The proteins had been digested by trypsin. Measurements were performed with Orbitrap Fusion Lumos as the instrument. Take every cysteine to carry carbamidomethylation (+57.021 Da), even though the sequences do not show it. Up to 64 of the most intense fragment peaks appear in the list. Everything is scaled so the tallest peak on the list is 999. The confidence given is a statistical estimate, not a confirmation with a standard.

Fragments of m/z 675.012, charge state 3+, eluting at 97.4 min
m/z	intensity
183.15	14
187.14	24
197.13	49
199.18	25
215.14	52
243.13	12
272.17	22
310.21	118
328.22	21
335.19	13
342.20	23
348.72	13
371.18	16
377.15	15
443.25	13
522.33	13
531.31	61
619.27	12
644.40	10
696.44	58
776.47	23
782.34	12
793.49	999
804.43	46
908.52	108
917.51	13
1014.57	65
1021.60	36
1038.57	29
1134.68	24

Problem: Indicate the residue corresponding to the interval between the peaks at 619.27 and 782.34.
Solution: The gap is 163.07, which matches tyrosine (Y), residue mass 163.06.

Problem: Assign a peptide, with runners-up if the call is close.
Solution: IEFNDYVQPICLPVSTK, probability 99%

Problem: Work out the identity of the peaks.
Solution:
| m/z | ion |
|---|---|
| 1014.57 | y(9) |
| 531.31 | y(5) |
| 215.14 | a(2) |
| 804.43 | y(7) |
| 917.51 | y(8) |
| 335.19 | y(3) |
| 619.27 | b(5) |
| 782.34 | b(6) |
| 243.13 | b(2) |
| 644.40 | y(6) |
Likely co-fragmented peptide: LTLIDPPTLLPR/2 at m/z 674.91, with y(2) 272.17, b(3) 328.22, y(6) 696.44, y(7) 793.49, y(8) 908.52, y(9) 1021.60, y(10) 1134.68